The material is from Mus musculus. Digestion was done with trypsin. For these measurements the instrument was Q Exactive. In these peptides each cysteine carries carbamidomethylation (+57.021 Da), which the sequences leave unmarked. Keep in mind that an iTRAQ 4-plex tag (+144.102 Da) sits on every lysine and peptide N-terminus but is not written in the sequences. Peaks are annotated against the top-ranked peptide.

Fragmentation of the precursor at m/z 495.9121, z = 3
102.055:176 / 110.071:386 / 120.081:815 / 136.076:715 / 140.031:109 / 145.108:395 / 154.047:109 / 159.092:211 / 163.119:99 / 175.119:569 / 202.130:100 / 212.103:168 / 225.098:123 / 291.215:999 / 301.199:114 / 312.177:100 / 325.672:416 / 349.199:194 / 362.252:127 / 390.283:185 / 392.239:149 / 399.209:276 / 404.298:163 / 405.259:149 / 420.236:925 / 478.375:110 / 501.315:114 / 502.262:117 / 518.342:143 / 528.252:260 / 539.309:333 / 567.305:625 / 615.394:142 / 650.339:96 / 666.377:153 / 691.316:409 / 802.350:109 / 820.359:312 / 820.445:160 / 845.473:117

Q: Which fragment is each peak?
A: y1 +R 175.119 | y2 +H 312.177 | y3 +S 399.209 | y4 +E 528.252 | y5 +Y 691.316 | y6 +E 820.359 | b1 +G 202.130 | b2 +F 349.199 | b3 +A 420.236 | b4 +F 567.305 | b5 +V 666.377 | y6-H2O 802.350 | a3 392.239 | a4 539.309 | int. SH 225.098 | Imm-E 102.055 | Imm-H 110.071 | Imm-F 120.081 | Imm-Y 136.076 | intact tag 145.108

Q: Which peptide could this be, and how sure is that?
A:
* GFAFVEYESHR | 99%

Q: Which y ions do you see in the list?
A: y1, y2, y3, y4, y5 and y6.

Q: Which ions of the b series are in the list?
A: b1, b2, b3, b4 and b5.

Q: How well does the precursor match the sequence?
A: The mass error is -1.7 ppm, as the calculated m/z is 495.9129.

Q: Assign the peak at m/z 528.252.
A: m/z 528.252 is identified as y4, representing the last 4 residues (ESHR), charge 1+.